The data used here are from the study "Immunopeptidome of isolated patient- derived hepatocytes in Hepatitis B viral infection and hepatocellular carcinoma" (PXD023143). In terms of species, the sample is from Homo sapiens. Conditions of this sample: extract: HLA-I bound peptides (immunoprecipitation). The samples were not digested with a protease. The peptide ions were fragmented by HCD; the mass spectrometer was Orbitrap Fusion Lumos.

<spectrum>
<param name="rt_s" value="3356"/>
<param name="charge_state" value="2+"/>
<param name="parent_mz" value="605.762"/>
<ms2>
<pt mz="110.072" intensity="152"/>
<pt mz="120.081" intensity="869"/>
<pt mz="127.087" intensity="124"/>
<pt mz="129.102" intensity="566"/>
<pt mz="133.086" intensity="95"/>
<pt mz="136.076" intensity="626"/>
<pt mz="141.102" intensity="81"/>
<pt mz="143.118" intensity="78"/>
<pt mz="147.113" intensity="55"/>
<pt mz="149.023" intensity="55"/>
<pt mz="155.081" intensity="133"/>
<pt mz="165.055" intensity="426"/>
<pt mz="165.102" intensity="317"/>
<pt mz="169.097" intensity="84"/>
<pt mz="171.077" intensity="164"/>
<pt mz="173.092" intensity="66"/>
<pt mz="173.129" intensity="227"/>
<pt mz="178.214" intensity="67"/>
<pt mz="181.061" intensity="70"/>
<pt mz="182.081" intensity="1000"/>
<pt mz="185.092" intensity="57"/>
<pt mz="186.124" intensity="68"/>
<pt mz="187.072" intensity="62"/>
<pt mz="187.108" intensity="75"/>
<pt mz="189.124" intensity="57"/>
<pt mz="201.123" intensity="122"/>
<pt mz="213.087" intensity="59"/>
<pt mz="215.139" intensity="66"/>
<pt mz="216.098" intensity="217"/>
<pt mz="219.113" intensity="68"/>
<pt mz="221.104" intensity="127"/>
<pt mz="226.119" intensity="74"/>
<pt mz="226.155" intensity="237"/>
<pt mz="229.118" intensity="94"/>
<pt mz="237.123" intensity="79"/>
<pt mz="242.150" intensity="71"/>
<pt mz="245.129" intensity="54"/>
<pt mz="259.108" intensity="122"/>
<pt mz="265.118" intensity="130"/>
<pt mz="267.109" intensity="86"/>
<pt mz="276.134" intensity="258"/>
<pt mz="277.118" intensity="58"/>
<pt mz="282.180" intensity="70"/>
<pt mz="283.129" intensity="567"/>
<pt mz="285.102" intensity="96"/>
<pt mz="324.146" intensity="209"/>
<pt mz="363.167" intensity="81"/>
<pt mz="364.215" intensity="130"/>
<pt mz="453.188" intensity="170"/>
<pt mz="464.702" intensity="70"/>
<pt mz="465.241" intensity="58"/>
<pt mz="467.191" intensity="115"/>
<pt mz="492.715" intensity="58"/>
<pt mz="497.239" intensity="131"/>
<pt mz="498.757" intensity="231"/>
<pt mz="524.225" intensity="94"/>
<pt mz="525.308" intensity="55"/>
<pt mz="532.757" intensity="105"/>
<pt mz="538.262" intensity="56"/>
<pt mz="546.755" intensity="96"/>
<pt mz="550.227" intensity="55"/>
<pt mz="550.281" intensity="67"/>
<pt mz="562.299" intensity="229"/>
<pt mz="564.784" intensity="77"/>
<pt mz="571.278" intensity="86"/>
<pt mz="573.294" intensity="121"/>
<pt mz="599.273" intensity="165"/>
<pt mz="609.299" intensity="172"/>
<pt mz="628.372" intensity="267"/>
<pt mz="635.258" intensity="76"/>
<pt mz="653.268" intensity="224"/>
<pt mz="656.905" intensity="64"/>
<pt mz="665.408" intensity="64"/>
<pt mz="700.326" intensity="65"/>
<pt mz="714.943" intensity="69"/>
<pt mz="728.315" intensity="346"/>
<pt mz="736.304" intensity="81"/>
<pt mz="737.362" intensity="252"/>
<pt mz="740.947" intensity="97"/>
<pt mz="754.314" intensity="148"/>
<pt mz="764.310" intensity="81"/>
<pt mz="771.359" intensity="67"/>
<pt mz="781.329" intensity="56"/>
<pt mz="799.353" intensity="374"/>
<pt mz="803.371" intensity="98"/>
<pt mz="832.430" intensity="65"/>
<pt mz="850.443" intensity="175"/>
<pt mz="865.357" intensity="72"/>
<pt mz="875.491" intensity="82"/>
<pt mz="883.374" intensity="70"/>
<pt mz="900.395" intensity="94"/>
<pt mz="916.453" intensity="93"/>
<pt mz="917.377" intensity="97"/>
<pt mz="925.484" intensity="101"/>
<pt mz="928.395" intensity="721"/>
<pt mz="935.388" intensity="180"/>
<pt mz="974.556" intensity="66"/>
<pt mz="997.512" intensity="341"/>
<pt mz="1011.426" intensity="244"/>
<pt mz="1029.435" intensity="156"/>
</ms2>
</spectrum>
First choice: FQWHEAETY
Certainty: 0.99
Modifications: none; Elemental formula: C57H71N13O17; Calculated mass: 1209.5091 Da; Share of listed intensity explained: 43%; Backbone bonds with an ion: 6 of 8; Order taken from the database: F1-Q2, W3-H4
Identified fragments:
182.081: y(1)
283.129: y(2)
935.388: y(7)
276.134: b(2)
599.273: b(4)
728.315: b(5)
799.353: b(6)
928.395: b(7)
464.702: b(7) 2+
1029.435: b(8)
265.118: y(2)-H2O
917.377: y(7)-H2O
259.108: b(2)-NH3
1011.426: b(8)-H2O
571.278: a(4)
700.326: a(5)
771.359: a(6)
900.395: a(7)
453.188: int. WHE
467.191: int. HEAE
524.225: int. WHEA
110.072: H immonium
120.081: F immonium
136.076: Y immonium